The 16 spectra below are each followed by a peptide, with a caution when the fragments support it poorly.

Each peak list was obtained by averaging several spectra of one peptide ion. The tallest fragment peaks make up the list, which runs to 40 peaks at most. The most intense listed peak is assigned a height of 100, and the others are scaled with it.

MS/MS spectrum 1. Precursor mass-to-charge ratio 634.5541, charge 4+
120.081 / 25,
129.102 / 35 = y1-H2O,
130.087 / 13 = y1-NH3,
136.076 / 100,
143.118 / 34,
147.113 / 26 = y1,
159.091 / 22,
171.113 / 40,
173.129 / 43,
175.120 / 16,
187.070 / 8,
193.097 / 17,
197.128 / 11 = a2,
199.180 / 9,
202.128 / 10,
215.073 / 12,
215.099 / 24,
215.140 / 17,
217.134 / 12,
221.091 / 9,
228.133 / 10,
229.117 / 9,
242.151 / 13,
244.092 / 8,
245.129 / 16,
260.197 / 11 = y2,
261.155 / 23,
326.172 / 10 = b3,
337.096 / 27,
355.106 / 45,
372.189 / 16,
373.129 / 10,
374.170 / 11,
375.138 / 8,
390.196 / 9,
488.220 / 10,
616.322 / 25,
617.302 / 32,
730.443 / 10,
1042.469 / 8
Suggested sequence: E[-18.0106]LTVQATTGTN[+0.9840]SDSDLSSIQDEIK
ID confidence: 60%

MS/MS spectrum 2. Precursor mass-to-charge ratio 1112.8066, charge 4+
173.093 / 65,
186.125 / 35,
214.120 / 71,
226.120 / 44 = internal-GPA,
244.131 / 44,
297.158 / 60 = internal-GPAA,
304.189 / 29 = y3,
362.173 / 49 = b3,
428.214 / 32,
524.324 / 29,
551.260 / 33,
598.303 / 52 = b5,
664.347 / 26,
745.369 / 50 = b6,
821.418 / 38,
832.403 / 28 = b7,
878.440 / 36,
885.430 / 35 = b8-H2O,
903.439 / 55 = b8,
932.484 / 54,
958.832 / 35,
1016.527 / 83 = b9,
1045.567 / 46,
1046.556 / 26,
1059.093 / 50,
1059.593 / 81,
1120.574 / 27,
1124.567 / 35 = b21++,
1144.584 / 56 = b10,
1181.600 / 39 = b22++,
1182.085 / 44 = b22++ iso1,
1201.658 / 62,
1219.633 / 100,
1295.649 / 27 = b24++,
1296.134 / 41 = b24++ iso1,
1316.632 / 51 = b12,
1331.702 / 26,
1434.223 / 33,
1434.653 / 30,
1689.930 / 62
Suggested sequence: DVFVHFSAIQGN[+0.9840]GFKTLAEGQNVEFEIQDGQKGPAAVN[+0.9840]VTAI
ID confidence: 45%
Also possible: DVFVHFSAIQGN[+0.9840]GFKTLAEGQN[+0.9840]VEFEIQDGQKGPAAVNVTAI, probability 45%
The doubt is over which residue is modified.

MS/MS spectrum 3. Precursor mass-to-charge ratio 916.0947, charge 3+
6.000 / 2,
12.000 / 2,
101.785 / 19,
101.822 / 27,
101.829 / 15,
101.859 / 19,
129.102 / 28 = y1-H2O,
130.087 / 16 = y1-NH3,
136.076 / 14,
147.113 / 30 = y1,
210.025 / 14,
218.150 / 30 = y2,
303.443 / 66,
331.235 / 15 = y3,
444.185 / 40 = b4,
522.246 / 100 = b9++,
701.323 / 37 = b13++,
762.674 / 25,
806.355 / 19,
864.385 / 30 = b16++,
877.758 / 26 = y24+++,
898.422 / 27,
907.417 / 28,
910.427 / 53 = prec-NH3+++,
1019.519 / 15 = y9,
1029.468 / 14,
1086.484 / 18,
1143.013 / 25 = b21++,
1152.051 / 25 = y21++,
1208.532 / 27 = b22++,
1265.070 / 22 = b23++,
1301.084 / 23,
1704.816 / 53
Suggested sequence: DRGDLRQSN[+0.9840]GETAPNDESINNMLAK
ID confidence: 90%
Monoisotopic mass: 2745.2624 Da | Intensity explained: 57% | Bonds covered: 9 of 24 | Order not fixed by the main ion series: R2-D4, L5-N9, G10-A13, P14-D16, E17-N21

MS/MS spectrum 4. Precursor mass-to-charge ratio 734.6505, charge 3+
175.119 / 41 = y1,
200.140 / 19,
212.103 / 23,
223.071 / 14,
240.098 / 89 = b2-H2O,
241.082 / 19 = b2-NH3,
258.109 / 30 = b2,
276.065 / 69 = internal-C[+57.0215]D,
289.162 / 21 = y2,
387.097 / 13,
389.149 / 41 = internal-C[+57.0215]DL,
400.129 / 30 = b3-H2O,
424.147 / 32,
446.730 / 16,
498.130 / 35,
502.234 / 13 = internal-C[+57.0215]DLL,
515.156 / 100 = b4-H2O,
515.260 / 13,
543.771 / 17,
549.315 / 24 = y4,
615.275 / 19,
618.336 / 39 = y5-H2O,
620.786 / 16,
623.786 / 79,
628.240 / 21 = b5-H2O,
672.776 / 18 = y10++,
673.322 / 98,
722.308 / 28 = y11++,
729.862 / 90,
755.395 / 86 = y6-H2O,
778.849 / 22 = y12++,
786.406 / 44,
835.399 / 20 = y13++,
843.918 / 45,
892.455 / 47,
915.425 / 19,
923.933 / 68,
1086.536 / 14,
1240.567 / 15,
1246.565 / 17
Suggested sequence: EQC[+57.0215]DLLVC[+57.0215]GHH[+79.9663]HSFINR
ID confidence: 98%
Monoisotopic mass: 2200.9296 Da | Intensity explained: 48% | Bonds covered: 8 of 16 | Order not fixed by the main ion series: E1-Q2, C3-D4, C8-S13, F14-I15

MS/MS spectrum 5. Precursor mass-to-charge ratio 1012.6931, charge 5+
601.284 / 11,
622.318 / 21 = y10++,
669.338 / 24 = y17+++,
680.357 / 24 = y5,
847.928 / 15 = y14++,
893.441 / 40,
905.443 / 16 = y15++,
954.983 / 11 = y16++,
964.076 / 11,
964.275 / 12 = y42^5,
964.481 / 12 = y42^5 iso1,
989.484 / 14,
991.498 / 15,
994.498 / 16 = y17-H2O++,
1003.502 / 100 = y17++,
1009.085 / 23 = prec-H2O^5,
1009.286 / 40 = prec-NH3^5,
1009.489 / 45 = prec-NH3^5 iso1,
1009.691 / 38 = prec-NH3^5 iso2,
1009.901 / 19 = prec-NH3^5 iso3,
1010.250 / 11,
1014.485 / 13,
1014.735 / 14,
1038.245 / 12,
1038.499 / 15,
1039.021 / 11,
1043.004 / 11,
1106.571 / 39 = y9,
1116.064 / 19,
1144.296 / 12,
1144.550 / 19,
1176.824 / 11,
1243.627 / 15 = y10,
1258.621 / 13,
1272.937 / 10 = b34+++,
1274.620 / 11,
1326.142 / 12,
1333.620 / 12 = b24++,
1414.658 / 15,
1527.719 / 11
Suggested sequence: ELKDLAC[+57.0215]LGFSADLVMQSFC[+57.0215]HTAAYPKPVDVNTHHTLPDFIMNR
ID confidence: 60%

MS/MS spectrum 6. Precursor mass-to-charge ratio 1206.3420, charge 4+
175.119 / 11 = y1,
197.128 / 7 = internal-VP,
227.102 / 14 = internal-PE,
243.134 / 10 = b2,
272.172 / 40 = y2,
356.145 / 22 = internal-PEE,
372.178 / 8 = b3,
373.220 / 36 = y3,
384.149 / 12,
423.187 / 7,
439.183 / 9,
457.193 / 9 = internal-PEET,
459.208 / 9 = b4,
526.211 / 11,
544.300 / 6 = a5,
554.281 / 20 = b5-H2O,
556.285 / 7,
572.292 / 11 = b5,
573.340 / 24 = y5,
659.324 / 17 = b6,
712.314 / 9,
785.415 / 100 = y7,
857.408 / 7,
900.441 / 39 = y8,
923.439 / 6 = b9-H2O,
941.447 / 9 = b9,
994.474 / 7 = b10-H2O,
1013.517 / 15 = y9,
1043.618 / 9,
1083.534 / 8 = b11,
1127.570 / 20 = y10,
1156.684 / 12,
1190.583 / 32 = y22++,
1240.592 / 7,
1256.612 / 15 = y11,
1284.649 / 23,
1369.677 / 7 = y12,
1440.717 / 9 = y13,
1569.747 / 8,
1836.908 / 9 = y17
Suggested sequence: ELESISPNAAATQVDGTQMSLLSVPEETSPAVEALENLDPDSLTPR
ID confidence: 90%
Monoisotopic mass: 4821.3390 Da | Intensity explained: 81% | Bonds covered: 20 of 45 | Order not fixed by the main ion series: E1-L2, P7-A9, T12-V24, P25-S29, P30-E33, P40-D41, S42-L43

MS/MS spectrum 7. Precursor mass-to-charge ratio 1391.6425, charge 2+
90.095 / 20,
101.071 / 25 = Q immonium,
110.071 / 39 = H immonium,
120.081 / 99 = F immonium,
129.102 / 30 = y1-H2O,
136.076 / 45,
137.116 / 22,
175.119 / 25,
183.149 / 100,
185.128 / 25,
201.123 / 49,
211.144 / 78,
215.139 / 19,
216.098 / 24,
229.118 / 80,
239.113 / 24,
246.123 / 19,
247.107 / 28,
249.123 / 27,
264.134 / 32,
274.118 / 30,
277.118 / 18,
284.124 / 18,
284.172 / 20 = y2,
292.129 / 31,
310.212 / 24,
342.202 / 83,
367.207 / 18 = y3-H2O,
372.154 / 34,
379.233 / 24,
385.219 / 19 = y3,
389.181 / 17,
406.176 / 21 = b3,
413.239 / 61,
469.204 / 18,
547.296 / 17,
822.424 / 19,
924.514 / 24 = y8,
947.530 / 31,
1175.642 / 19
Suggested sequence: E[-18.0106]FFGSSQLSQFM[+15.9949]DQNNPLSEITHK
ID confidence: 60%

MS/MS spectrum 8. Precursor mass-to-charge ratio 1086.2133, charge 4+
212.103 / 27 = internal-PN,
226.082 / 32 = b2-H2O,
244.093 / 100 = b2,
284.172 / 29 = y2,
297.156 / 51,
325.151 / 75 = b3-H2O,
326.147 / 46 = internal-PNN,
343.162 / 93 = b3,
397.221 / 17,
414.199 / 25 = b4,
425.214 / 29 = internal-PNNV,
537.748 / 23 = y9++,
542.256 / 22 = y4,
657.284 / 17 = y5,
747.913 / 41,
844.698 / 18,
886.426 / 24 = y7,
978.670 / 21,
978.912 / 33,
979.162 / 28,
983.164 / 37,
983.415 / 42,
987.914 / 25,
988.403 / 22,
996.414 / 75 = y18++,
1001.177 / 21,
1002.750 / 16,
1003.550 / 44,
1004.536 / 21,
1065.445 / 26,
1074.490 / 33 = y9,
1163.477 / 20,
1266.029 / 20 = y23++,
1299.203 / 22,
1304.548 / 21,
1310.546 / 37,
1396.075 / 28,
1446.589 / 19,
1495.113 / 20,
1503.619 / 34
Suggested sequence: ENVAPNNVDNNGVNTGSDGTMLHPDGSSMNNDGMTKDEEHK
ID confidence: 90%
Monoisotopic mass: 4340.8241 Da | Intensity explained: 50% | Bonds covered: 10 of 40 | Order not fixed by the main ion series: E1-N2, P5-D18, G19-H23, P24-D32, G33-M34, T35-K36, H40-K41

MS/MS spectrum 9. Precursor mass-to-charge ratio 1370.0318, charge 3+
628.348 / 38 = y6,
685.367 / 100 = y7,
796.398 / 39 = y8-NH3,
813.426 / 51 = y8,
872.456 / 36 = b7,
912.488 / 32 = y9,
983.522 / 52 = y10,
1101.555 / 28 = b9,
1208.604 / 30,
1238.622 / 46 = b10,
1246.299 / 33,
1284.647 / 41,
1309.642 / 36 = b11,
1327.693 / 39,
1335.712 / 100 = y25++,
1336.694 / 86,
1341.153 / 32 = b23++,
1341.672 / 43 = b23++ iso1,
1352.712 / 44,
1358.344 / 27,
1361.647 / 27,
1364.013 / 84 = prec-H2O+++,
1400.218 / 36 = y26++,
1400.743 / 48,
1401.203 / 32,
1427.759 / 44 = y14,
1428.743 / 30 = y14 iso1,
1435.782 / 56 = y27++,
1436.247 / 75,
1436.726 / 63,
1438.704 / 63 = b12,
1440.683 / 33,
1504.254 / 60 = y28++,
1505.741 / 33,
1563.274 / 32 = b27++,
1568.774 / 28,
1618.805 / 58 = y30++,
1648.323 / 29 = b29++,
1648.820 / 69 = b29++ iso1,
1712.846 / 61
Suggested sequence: EKDLSWITQHAEPFGIEITVRDDLSMIAVQGPNAQAK
ID confidence: 90%
Monoisotopic mass: 4107.0735 Da | Intensity explained: 63% | Bonds covered: 11 of 36 | Order not fixed by the main ion series: E1-I7, T8-Q9, P13-D23, L24-I27, P32-K37

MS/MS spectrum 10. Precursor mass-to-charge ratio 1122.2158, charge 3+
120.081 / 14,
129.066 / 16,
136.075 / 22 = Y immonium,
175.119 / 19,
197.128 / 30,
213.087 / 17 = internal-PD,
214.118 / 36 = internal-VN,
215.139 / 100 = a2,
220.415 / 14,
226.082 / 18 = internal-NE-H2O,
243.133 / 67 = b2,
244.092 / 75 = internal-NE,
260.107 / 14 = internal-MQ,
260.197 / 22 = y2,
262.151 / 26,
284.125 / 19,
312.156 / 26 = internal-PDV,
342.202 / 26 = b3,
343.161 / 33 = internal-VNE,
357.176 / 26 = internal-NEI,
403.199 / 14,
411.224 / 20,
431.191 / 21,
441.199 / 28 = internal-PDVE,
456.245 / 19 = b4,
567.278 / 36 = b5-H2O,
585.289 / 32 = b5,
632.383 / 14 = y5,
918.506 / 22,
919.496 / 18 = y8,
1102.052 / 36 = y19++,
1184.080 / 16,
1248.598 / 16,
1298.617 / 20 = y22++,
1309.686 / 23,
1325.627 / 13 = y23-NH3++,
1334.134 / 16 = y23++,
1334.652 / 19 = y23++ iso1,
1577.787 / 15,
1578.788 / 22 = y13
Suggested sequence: EIVNEIATEYPDVELAHMYIDN[+0.9840]ATMQLIK
ID confidence: 90%
Monoisotopic mass: 3363.6254 Da | Intensity explained: 73% | Bonds covered: 11 of 28 | Order not fixed by the main ion series: E1-I2, T8-Y10, P11-A16, H17-D21, N22-T24, M25-L27, I28-K29

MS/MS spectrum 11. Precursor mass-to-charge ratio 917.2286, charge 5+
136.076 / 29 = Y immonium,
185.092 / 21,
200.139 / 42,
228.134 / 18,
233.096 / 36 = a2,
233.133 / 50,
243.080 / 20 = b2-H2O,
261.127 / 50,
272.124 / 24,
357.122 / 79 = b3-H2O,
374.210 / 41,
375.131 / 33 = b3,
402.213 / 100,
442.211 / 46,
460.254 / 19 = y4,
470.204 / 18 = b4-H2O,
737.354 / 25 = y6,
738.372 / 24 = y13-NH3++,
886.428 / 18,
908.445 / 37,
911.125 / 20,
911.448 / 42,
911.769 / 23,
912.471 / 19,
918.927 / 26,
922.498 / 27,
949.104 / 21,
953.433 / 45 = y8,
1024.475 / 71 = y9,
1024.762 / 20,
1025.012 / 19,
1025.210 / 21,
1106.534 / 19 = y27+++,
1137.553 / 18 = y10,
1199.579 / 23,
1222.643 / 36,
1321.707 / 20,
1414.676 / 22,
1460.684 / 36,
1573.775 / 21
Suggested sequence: EMNIADYDAELWQAM[+15.9949]EQEKVRQEEHIELIASENYTSPR
ID confidence: 60%

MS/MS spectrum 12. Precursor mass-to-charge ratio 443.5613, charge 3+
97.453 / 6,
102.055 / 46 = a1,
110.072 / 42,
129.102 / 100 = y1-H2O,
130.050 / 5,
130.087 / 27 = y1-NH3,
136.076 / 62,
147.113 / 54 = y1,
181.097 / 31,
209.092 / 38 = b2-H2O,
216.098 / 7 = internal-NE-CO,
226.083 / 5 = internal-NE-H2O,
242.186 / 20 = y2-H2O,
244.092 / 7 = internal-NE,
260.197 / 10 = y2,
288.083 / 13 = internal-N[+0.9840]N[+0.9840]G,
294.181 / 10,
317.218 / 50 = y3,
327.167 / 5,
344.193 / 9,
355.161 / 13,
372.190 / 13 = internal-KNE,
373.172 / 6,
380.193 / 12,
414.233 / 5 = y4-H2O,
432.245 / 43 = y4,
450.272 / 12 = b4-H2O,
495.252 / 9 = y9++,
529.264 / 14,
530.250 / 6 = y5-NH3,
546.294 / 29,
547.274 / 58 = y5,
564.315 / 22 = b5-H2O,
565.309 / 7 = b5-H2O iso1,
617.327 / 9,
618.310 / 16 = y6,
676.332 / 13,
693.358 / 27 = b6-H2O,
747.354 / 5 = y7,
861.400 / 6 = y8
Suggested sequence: EPIKNEAN[+0.9840]N[+0.9840]GLK
ID confidence: 99%
Monoisotopic mass: 1327.6620 Da | Intensity explained: 69% | Bonds covered: 9 of 11 | Order not fixed by the main ion series: E1-I3

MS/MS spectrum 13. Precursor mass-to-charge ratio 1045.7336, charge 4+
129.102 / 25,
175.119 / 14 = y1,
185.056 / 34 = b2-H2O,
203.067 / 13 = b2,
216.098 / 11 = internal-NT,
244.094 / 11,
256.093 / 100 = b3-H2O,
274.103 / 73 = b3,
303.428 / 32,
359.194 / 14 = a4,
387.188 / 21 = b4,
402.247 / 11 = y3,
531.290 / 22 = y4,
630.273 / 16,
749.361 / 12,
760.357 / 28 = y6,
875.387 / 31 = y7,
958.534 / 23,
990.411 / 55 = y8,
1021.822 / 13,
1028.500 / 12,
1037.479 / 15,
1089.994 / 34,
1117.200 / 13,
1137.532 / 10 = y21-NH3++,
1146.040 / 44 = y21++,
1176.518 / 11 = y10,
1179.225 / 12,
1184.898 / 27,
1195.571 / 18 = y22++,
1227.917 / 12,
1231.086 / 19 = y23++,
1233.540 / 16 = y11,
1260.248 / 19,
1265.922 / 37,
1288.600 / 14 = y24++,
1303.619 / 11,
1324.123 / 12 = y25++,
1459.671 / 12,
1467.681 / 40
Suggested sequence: DSAIN[+0.9840]EGFN[+0.9840]TAKPWADAVISNRPFAGNTGSVDDNDEVQR
ID confidence: 90%
Monoisotopic mass: 4178.9053 Da | Intensity explained: 60% | Bonds covered: 16 of 38 | Order not fixed by the main ion series: D1-S2, N5-W14, I19-T28, S30-V31, N34-D35, V37-Q38

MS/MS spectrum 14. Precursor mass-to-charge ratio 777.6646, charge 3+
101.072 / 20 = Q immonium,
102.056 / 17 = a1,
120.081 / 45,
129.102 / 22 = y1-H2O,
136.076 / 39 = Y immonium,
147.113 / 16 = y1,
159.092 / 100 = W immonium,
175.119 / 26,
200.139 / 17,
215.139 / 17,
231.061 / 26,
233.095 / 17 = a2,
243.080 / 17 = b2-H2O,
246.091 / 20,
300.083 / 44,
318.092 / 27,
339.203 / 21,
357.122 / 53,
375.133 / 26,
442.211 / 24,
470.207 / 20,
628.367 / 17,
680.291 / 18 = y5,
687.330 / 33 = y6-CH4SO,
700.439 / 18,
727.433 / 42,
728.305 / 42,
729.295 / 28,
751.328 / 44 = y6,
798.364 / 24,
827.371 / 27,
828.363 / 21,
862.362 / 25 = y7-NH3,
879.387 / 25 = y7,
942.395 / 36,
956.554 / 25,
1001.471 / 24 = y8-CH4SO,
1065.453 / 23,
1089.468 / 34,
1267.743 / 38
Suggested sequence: EMN[+0.9840]IADYDAELWQAM[+15.9949]EQEK
ID confidence: 90%
Monoisotopic mass: 2329.9719 Da | Intensity explained: 36% | Bonds covered: 4 of 18 | Order not fixed by the main ion series: E1-W12, M15-E18

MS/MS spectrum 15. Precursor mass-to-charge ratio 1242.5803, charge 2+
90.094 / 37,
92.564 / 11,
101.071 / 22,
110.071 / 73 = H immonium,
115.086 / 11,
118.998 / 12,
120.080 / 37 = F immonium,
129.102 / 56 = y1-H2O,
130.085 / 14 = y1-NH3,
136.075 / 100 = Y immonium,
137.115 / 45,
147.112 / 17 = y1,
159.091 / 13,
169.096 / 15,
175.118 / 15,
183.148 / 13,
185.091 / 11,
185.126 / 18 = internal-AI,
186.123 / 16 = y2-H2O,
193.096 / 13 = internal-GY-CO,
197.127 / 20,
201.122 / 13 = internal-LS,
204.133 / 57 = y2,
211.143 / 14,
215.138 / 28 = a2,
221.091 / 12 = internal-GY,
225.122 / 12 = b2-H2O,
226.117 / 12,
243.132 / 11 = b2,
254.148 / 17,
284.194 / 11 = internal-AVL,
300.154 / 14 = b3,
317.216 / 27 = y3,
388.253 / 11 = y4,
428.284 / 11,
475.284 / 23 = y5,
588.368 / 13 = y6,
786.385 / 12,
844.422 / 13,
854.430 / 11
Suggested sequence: EIGYVHSDMGFDANSCAVLSAIGK
ID confidence: 90%
Monoisotopic mass: 2483.1461 Da | Intensity explained: 65% | Bonds covered: 8 of 23 | Order not fixed by the main ion series: E1-I2, Y4-V18

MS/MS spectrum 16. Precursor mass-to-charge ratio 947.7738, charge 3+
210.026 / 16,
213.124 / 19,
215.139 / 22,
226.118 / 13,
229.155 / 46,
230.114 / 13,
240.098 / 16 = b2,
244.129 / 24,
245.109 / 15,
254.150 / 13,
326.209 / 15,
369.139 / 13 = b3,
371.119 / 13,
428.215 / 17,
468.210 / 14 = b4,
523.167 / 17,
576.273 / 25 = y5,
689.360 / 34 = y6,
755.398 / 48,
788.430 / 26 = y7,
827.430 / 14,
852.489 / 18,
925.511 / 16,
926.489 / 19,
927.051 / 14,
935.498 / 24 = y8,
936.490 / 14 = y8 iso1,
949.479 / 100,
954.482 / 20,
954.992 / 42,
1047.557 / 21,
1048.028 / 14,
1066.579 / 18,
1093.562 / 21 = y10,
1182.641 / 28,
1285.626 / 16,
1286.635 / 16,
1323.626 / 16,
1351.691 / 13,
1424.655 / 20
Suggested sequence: E[-18.0106]QEVYM[+15.9949]GEIPLMTDNGTFVINGTER
ID confidence: 45%
Also possible: E[-18.0106]QEVYMGEIPLM[+15.9949]TDNGTFVINGTER, probability 40%
The doubt is over which residue is modified.

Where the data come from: The sample was prepared from Escherichia coli. How were the ions fragmented? By HCD.